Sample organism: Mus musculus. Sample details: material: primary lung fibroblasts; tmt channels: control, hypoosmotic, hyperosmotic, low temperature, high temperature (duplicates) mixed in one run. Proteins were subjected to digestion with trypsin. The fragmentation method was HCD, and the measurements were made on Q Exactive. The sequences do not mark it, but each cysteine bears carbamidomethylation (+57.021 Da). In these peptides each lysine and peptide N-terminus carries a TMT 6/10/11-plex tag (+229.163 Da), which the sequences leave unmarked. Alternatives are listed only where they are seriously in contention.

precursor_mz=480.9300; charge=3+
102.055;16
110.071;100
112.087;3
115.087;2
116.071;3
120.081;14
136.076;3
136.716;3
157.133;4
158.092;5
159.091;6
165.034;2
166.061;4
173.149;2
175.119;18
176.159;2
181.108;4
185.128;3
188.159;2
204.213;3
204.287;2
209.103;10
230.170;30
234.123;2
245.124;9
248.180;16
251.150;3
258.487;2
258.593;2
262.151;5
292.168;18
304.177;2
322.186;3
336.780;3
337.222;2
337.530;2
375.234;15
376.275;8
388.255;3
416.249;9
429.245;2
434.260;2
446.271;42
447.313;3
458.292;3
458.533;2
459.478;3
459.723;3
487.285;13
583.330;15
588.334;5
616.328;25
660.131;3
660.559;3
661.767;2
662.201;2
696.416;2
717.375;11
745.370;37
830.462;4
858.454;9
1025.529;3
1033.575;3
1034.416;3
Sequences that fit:
1) WAEELHALSR	secure
Formula: C62[13C]4H102N17[15N]O18
Calculated mass: 1439.7724 Da
Error: -2.9 ppm
Bond coverage: 9 of 9
Order taken from the database: none
Assignments: {"imm(E)": 102.06, "imm(H)": 110.07, "imm(R-17)": 112.09, "int AL-28": 157.13, "y1-17": 158.09, "imm(W)": 159.09, "y1": 175.12, "int HA-28": 181.11, "int AL": 185.13, "int HA": 209.10, "tag ion": 230.17, "y2-17": 245.12, "int LH": 251.15, "y2": 262.15, "y5^2": 292.17, "int LHA": 322.19, "y3": 375.23, "a1": 388.26, "b1": 416.25, "y4-17": 429.25, "y4": 446.27, "b2": 487.29, "y5": 583.33, "a3": 588.33, "b3": 616.33, "y6": 696.42, "a4": 717.38, "b4": 745.37, "a5": 830.46, "b5": 858.45, "y9": 1025.53}